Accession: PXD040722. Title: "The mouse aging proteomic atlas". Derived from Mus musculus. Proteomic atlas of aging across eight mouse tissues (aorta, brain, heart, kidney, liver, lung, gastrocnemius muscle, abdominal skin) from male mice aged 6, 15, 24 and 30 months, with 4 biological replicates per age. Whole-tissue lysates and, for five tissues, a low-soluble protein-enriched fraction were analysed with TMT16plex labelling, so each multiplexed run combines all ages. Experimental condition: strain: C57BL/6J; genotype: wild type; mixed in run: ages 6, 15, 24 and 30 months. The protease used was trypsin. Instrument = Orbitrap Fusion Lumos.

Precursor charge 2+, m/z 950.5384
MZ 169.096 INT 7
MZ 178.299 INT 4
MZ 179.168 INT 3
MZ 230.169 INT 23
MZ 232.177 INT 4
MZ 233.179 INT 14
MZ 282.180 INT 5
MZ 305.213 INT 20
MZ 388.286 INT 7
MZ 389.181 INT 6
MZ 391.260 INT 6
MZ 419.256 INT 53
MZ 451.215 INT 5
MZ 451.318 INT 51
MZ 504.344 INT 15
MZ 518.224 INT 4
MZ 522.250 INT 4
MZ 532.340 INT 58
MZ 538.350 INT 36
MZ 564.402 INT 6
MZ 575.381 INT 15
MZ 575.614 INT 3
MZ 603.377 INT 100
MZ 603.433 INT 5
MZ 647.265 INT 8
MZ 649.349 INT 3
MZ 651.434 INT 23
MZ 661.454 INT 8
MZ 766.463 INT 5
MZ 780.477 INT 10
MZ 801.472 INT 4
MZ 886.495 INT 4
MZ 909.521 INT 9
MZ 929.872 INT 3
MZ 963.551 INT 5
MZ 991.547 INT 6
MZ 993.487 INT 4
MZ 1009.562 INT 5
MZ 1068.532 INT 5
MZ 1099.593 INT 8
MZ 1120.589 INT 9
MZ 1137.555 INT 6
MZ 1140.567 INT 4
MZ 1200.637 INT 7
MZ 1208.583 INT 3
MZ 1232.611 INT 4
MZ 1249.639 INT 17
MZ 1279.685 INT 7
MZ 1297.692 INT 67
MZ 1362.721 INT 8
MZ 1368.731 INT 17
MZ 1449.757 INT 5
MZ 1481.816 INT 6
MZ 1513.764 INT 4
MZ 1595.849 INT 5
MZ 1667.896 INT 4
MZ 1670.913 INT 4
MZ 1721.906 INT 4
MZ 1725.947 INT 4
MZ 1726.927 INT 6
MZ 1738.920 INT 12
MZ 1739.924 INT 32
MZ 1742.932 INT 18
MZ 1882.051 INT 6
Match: [+304.2071]-NLAPTW[+3.9949]EELSK[+304.2071] - highly likely
PTMs: a TMTpro tag on the N-terminus, oxidation to kynurenine on W6 and a TMTpro tag on K11
Formula: C73[13C]14H140N16[15N]4O26
Theoretical neutral mass: 1899.0599 Da
Cleavages seen: 10 of 10
Protein: Thioredoxin domain-containing protein 5 (Txndc5, Q91W90)
Position in protein: 340-350
Order not shown by the fragments: none
Peak labels:
| m/z | ion |
|---|---|
| 169.096 | internal AP |
| 282.180 | internal LAP |
| 305.213 | whole tag |
| 389.181 | internal PTW[+3.9949] |
| 391.260 | a(1) |
| 419.256 | b(1) |
| 451.318 | y(1) |
| 504.344 | a(2) |
| 518.224 | internal PTW[+3.9949]E |
| 532.340 | b(2) |
| 538.350 | y(2) |
| 575.381 | a(3) |
| 603.377 | b(3) |
| 647.265 | internal PTW[+3.9949]EE |
| 649.349 | y(8)^2 |
| 651.434 | y(3) |
| 780.477 | y(4) |
| 801.472 | b(5) |
| 909.521 | y(5) |
| 963.551 | a(6) |
| 991.547 | b(6) |
| 1099.593 | y(6) |
| 1120.589 | b(7) |
| 1200.637 | y(7) |
| 1232.611 | b(8)-NH3 |
| 1249.639 | b(8) |
| 1279.685 | y(8)-H2O |
| 1297.692 | y(8) |
| 1362.721 | b(9) |
| 1368.731 | y(9) |
| 1449.757 | b(10) |
| 1481.816 | y(10) |